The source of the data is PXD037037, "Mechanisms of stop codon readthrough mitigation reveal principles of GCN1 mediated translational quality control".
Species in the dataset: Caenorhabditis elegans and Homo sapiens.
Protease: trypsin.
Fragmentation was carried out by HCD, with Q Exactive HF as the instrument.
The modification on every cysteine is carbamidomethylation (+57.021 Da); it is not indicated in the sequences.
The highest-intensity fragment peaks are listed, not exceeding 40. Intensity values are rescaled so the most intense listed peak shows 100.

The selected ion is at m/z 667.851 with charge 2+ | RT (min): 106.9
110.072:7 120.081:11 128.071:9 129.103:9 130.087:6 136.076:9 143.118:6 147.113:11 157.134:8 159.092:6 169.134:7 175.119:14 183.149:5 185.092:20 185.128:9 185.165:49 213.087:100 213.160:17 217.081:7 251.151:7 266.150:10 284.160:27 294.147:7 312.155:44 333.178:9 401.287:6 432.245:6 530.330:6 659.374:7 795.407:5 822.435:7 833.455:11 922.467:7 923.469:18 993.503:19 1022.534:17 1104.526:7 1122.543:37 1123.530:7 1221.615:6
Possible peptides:
1) IVEGNYEELLR (confidence 99%)
Chemical formula: C59H95N15O20
Calculated mass: 1333.6878 Da
Intensity explained: 32%
Protein match: Phosphatidate cytidylyltransferase, mitochondrial (Y71F9B.2, Q9N4G7)
Protein positions: 193-203
Order not fixed by the main ion series: G4-N5
Explained peaks:
immonium Y 136.08
y1 175.12
a2 185.17
b2 213.16
y3 401.29
y4 530.33
y5 659.37
y6 822.44
y8 993.50
y9-H2O 1104.53
y9 1122.54
y10 1221.62